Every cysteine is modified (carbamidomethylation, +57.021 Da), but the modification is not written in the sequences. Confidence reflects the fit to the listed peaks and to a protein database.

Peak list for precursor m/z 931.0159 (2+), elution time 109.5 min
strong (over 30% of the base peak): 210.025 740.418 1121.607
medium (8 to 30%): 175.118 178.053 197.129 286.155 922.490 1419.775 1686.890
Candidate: WVVAQRPPAEVWPVAR
Conf.: 90%
Modifications: none | Elemental formula: C88H133N25O20 | Calculated mass: 1860.0159 Da | Precursor error: +0.7 ppm | Bond coverage: 3 of 15 | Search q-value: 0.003 | Organism: Pseudomonas aeruginosa | Neutral mass: 1860.017 Da
Peak labels:
y1 175.118
internal PV 197.129
b2 286.155
b6 740.418
parent-NH3++ 922.490
y10 1121.607
b15 1686.890

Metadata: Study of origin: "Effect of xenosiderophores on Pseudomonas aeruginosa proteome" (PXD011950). The material is from Pseudomonas aeruginosa PAO1. Conditions of this sample: strain: PAO1; material: cell lysate; medium: iron-starvation medium. The protease used was trypsin. The instrument was Q Exactive.